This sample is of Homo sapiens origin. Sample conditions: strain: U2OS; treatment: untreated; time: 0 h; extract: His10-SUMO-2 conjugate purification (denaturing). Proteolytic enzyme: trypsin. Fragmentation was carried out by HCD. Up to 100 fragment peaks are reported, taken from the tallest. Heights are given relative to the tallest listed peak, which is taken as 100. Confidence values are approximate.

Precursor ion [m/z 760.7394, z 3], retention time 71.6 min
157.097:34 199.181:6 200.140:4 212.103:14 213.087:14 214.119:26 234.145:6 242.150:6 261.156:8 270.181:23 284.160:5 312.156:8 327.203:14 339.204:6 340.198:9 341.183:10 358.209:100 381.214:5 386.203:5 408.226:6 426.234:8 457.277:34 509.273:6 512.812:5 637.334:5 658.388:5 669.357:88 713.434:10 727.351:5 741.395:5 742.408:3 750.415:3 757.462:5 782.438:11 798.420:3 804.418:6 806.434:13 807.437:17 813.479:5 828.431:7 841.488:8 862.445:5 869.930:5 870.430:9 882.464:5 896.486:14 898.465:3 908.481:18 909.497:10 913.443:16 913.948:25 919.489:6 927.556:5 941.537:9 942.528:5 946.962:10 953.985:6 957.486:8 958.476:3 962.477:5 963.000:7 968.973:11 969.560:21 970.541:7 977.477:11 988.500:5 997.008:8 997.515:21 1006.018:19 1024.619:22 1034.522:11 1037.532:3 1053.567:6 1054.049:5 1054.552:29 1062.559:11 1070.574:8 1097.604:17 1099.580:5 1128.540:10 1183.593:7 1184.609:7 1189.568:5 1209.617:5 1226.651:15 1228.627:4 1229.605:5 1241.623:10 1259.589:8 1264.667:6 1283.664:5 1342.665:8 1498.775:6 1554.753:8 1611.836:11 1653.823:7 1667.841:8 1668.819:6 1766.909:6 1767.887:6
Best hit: (+43.01)-ILSSLRQQQEGTNLPDVPNK, probability 99%
Chemical formula: C96H162N30O34 | Error: +4.1 ppm | Share of listed intensity explained: 56% | Source protein: Zinc finger protein 462 (ZNF462, Q96JM2) | Protein positions: 272-291 | Observed mass: 2279.196 Da | Residues whose order the peaks leave open: S3-L5, P15-D16, N19-K20
Fragment matches: 261.156 = y2, 358.209 = y3, 457.277 = y4, 669.357 = y6, 782.438 = y7, 896.486 = y8, 997.515 = y9, 1054.552 = y10, 1183.593 = y11, 862.445 = y15²⁺, 1006.018 = y18²⁺, 1062.559 = y19²⁺, 157.097 = b1, 270.181 = b2, 713.434 = b6, 841.488 = b7, 969.560 = b8, 1097.604 = b9, 1226.651 = b10, 1283.664 = b11, 1498.775 = b13, 1611.836 = b14, 806.434 = b14²⁺, 340.198 = y3-H2O, 341.183 = y3-NH3, 1037.532 = y10-NH3, 953.985 = y17-NH3²⁺, 997.008 = y18-H2O²⁺, 1053.567 = y19-H2O²⁺, 1054.049 = y19-NH3²⁺, 339.204 = b3-H2O, 426.234 = b4-H2O, 1209.617 = b10-NH3, 212.103 = internal-PN, 213.087 = internal-PD, 312.156 = internal-PDV, 386.203 = internal-GTNL